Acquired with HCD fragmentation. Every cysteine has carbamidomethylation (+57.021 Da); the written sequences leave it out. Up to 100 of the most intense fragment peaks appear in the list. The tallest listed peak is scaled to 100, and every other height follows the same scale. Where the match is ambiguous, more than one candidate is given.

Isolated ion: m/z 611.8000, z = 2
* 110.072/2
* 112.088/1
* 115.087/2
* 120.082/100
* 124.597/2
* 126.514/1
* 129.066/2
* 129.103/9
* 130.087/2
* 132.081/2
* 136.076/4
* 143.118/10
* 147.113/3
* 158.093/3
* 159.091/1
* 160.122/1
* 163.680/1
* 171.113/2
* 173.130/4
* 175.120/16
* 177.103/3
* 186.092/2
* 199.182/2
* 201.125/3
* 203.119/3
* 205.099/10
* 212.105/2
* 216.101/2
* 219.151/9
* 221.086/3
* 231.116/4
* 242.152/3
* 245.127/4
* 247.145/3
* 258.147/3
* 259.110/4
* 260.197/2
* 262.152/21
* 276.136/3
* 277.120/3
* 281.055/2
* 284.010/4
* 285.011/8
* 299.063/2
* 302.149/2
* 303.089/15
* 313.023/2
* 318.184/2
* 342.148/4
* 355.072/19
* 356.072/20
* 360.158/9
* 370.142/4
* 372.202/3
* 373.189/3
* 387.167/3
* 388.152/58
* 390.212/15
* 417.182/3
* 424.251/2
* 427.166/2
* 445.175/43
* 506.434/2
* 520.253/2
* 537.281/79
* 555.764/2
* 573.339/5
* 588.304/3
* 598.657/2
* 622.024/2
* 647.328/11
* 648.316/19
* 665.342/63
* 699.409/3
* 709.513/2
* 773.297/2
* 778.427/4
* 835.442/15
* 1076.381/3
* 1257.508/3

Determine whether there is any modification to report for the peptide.
Yes, the following: cyclisation to pyroglutamate on the N-terminus.

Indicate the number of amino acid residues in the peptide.
It contains 10 residues.

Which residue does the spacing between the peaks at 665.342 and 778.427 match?
Subtraction gives 113.085, which matches the residue mass of leucine or isoleucine (L/I) (113.084).

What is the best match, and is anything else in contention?
(-17.03)-QEFGLQFQSR [0.98]

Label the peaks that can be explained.
| m/z | ion |
|---|---|
| 112.088 | immonium R-NH3 |
| 120.082 | immonium F |
| 143.118 | GL-CO internal |
| 158.093 | y1-NH3+ |
| 171.113 | GL internal |
| 175.120 | y1+ |
| 177.103 | FG-CO internal |
| 205.099 | FG internal |
| 216.101 | QS internal |
| 242.152 | LQ internal |
| 245.127 | y2-NH3+ |
| 259.110 | EF-H2O internal |
| 262.152 | y2+ |
| 276.136 | QF internal |
| 277.120 | EF internal |
| 318.184 | FGL internal |
| 360.158 | a3+ |
| 370.142 | b3-H2O+ |
| 372.202 | y3-H2O+ |
| 373.189 | y3-NH3+ |
| 388.152 | b3+ |
| 390.212 | y3+ |
| 417.182 | a4+ |
| 427.166 | b4-H2O+ |
| 445.175 | b4+ |
| 520.253 | y4-NH3+ |
| 537.281 | y4+ |
| 647.328 | y5-H2O+ |
| 648.316 | y5-NH3+ |
| 665.342 | y5+ |
| 778.427 | y6+ |
| 835.442 | y7+ |